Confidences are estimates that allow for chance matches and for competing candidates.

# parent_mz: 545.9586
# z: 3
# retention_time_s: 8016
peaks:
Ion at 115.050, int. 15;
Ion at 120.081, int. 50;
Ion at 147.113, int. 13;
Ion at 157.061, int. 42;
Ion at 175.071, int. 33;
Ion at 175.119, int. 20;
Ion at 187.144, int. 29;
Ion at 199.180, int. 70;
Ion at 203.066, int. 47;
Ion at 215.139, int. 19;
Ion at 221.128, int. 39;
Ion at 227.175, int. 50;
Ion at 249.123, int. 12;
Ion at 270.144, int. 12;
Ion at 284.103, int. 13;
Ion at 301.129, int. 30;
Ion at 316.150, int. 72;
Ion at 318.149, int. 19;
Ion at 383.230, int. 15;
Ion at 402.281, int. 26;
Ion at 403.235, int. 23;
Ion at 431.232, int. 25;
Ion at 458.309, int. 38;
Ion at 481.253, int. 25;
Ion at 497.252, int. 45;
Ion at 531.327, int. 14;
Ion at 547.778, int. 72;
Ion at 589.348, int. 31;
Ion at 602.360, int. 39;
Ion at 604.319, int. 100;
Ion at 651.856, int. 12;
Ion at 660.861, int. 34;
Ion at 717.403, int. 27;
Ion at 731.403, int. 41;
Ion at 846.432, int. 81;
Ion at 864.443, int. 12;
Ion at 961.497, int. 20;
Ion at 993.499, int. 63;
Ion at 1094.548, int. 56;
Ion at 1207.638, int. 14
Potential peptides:
1. SDLLLTFDEAEVRK - high, 99%
Mods: none
Calculated monoisotopic mass: 1634.8516 Da
Bond coverage: 11 of 13
Residues whose order the peaks leave open: S1-D2, V12-R13
Peak labels: 604.319: y10^2, 846.432: y7, 547.778: y9^2, 316.150: b3, 199.180: LL-CO internal, 993.499: y8, 1094.548: y9, 227.175: LL internal, 120.081: imm. F, 203.066: b2, 497.252: y8^2, 731.403: y6, 602.360: y5, 221.128: TF-CO internal, 660.861: y11^2, 175.071: a2, 187.144: LT-CO internal, 717.403: y12^2, 402.281: y3, 215.139: LT internal, 531.327: y4, 1207.638: y10, 147.113: y1, 651.856: y11-H2O^2, 249.123: TF internal

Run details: The sample is from Homo sapiens. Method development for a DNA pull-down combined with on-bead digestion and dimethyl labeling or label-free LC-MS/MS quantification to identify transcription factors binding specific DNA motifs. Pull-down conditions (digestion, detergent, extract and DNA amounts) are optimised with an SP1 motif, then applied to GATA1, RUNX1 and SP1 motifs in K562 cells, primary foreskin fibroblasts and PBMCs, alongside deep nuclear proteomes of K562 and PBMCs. Sample details: material: peripheral blood mononuclear cell nuclear extract; treatment: none (nuclear proteome); extract: nuclear extract, FASP digest; method: label-free, SAX fractionation; fraction: SAX pH 4. Fragmentation used: HCD.